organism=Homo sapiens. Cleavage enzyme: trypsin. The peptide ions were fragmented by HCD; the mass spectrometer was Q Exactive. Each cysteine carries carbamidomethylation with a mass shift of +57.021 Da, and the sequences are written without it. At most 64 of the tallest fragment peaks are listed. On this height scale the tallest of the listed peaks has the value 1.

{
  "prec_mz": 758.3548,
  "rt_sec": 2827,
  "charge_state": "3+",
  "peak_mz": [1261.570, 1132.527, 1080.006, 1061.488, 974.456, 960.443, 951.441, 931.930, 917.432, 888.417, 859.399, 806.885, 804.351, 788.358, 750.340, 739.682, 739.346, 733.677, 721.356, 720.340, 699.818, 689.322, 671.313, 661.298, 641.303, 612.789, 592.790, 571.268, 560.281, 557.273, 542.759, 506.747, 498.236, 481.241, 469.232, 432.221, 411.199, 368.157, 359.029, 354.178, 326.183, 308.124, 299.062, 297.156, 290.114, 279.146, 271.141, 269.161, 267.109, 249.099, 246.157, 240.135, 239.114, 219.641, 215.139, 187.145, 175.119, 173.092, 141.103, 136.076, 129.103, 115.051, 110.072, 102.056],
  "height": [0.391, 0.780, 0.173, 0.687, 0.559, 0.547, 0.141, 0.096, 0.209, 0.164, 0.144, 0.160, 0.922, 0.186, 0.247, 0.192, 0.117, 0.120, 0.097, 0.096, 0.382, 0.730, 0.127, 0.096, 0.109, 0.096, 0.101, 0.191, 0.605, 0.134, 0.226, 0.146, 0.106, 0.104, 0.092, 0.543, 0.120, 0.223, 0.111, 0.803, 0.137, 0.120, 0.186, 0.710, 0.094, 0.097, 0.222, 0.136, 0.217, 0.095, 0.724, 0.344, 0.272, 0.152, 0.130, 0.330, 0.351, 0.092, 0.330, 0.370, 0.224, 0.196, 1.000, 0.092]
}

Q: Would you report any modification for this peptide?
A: Yes. To be listed: cyclisation to pyroglutamate on the N-terminus and a diglycine remnant of ubiquitin on K2.

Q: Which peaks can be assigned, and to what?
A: y1 (175.12); y2 (246.16); y4 (432.22); y5 (560.28); y6 (689.32); y7 (804.35); y8 (917.43); y9 (974.46); y10 (1061.49); y11 (1132.53); y12 (1261.57); y13++ (699.82); y14++ (750.34); y15++ (806.89); y16++ (888.42); y17++ (931.93); y18++ (960.44); b2 (354.18); b3 (411.20); b4 (498.24); b5 (661.30); b8++ (506.75); b9++ (571.27); y6-H2O (671.31); y18-H2O++ (951.44); b11-H2O++ (641.30); a2 (326.18); internal LT-CO (187.15); internal LT (215.14); internal TH (239.11); internal HE-H2O (249.10); internal HE (267.11); internal GSY-H2O (290.11); internal GSY (308.12); internal THE (368.16); internal LTHE (481.24); E immonium (102.06); H immonium (110.07); Y immonium (136.08)

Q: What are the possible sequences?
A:
1. [-17.0265]-QK[+114.0429]GSYLTHEASGLDEQGEAR (confidence 99%)

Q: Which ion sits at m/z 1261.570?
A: m/z 1261.570 is due to y12, that is, the last 12 residues (EASGLDEQGEAR), charge 1+.

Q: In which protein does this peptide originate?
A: Cell adhesion molecule 4 (CADM4, Q8NFZ8), residues 351 to 370.